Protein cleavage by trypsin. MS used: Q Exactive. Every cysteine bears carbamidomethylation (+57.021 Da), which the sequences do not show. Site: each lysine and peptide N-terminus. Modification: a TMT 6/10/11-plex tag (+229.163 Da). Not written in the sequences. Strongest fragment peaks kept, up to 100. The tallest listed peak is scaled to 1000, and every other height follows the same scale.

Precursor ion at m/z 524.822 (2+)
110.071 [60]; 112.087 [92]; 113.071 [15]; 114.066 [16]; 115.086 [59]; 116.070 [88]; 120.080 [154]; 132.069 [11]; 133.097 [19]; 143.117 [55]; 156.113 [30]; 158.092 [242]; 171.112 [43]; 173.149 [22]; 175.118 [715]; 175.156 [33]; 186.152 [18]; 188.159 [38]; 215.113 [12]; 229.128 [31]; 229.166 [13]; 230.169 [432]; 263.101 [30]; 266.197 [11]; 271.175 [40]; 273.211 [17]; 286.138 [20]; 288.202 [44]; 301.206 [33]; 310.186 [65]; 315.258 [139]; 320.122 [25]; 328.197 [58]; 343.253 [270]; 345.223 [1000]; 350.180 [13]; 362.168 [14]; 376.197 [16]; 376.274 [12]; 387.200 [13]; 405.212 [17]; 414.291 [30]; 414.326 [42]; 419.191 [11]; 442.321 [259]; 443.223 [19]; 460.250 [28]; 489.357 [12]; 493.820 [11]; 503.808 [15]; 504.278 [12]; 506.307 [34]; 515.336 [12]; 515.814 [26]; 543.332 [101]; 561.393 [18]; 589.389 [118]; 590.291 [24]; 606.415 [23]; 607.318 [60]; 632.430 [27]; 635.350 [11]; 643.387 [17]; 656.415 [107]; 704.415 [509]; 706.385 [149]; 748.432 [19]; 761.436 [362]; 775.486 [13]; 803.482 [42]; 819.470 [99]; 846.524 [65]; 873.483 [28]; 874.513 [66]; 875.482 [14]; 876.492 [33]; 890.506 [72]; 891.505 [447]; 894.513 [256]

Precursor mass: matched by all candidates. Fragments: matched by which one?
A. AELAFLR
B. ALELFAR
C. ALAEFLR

ALELFAR, candidate B.

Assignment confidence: 0.90
Fragment annotation: y1 = 175.118, intact tag = 230.169, y1-NH3 = 158.092, imm F = 120.080, b4 = 656.415, b3 = 543.332, imm R-NH3 = 112.087, b6 = 874.513, a6 = 846.524, b5 = 803.482, y4 = 506.307, b1 = 301.206, y2-NH3 = 229.128, b2 = 414.291, parent-H2O²⁺ = 515.814, y6 = 748.432, a1 = 273.211, y3-NH3 = 376.197, a5 = 775.486, a3 = 515.336, y5 = 635.350